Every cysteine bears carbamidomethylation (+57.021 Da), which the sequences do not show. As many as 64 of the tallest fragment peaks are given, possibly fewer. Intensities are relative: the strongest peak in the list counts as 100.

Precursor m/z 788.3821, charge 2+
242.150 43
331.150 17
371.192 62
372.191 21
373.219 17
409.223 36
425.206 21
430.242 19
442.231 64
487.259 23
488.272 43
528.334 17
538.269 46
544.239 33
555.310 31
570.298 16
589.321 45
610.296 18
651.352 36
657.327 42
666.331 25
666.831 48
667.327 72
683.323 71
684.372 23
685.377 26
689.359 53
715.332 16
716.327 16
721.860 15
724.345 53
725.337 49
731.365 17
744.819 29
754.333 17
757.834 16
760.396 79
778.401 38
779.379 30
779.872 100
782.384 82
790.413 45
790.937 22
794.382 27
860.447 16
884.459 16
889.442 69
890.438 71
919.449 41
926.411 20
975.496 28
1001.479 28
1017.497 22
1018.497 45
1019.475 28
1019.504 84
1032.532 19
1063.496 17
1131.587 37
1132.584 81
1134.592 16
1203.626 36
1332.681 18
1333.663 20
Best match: KDNGELHMIEAYR (confidence 0.99)
PTMs: none; Chemical formula: C67H106N20O22S; Theoretical neutral mass: 1574.7511 Da; Bonds covered: 8 of 12; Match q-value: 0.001
Annotation: 409.223: y3+; 538.269: y4+; 651.352: y5+; 782.384: y6+; 919.449: y7+; 1032.532: y8+; 666.831: y11++; 724.345: y12++; 544.239: b5+; 657.327: b6+; 794.382: b7+; 715.332: y12-H2O++; 779.379: p-H2O++; 779.872: p-NH3++; 667.327: y11++ 13C

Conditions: Species: Adineta vaga. Peptides were generated by digestion with trypsin. Analysis was carried out on timsTOF Pro.